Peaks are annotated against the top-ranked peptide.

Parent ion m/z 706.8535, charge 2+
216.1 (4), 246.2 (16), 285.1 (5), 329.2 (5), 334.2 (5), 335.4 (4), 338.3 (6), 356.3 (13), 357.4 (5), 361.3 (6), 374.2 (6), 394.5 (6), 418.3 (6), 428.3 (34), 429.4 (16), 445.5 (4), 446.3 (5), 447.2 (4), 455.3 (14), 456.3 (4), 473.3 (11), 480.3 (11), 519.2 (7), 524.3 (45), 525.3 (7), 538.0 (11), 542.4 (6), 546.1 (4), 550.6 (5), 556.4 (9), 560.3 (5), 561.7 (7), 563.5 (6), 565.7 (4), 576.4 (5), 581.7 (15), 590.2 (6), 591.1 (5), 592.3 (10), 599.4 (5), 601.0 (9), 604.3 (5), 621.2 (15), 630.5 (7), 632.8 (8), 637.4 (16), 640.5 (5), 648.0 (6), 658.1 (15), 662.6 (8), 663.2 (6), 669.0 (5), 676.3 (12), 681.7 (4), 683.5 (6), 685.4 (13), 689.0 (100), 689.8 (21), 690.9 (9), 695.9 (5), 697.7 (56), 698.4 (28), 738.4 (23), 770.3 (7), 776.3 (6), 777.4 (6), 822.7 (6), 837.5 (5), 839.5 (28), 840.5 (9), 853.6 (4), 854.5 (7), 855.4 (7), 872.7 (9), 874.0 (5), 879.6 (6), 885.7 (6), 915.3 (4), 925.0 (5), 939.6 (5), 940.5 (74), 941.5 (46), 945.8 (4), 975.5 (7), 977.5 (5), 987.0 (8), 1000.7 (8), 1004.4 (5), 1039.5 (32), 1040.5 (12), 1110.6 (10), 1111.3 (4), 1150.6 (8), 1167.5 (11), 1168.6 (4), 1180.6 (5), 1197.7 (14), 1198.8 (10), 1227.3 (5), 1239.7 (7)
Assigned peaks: y2 +AR (246.2) | y3 +D (361.3) | y4 +Y (524.3) | y5 +I (637.4) | y6 +T (738.4) | y7 +T (839.5) | y8 +T (940.5) | y9 +V (1039.5) | y10 +A (1110.6) | y11 +S (1197.7) | y11²⁺ (599.4) | b2 +TN (216.1) | b4 +SA (374.2) | b5 +V (473.3) | b8 +TTT (776.3) | b11 +IYD (1167.5) | b3-H2O (285.1) | b4-H2O (356.3) | b5-H2O (455.3) | b11-NH3 (1150.6) | precursor-H2O²⁺ (697.7) | y4 M+1 (525.3) | y7 M+1 (840.5) | y8 M+1 (941.5) | y9 M+1 (1040.5) | b11 M+1 (1168.6) | y11 M+1 (1198.8)
Peptide: TNSAVTTTIYDAR, very high
Calculated mass: 1411.6943 Da
Precursor mass error: -1.3 ppm
Backbone bonds with an ion: 10 of 12
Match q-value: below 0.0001

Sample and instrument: The study's record names Bathymodiolus thermophilus and Bathymodiolus azoricus. Sample conditions: material: gill tissue. The protein sample was treated with trypsin for digestion. The fragment scans are low resolution (about ±0.5 m/z).